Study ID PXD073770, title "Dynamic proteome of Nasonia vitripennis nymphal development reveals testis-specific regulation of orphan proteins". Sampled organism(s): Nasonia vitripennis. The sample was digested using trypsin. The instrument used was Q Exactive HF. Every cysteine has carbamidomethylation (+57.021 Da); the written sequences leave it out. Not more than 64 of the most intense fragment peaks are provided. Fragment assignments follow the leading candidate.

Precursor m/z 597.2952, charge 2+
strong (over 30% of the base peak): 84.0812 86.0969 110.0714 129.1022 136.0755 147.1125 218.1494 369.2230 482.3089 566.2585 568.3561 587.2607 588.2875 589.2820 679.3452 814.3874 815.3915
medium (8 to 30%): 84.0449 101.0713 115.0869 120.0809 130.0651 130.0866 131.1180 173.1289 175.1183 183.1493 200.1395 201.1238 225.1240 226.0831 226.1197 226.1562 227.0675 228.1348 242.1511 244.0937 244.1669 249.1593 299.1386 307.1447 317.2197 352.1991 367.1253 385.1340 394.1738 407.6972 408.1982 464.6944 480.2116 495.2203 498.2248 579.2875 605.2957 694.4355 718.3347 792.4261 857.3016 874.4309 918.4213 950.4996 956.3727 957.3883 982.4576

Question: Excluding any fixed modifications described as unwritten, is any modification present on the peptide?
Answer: No, nothing to report.

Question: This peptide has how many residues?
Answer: The peptide is 11 residues long.

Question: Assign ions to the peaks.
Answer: 147.1125 y1, 307.1447 y2, 394.1738 y3, 495.2203 y4, 566.2585 y5, 679.3452 y6, 792.4261 y7, 950.4996 y9, 244.0937 b2, 129.1022 y1-H2O, 130.0866 y1-NH3, 226.0831 b2-H2O, 227.0675 b2-NH3, 385.1340 b4-NH3, 498.2248 b5-NH3, 101.0713 a1, 588.2875 precursor-H2O^2, 84.0449 Q-NH3 immonium, 84.0812 K-NH3 immonium, 86.0969 L/I immonium

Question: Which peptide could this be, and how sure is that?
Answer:
1. QDGTLLATSCK	99%

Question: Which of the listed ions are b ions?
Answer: b2.

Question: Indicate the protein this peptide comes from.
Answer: Coronin (A0A7M7HA28), residues 181 to 191; it is shared, with other genes numbering 3.

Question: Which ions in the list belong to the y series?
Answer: y1, y2, y3, y4, y5, y6, y7 and y9.

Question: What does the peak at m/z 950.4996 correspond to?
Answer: m/z 950.4996: y9, the last 9 residues (GTLLATSCK), charge 1+.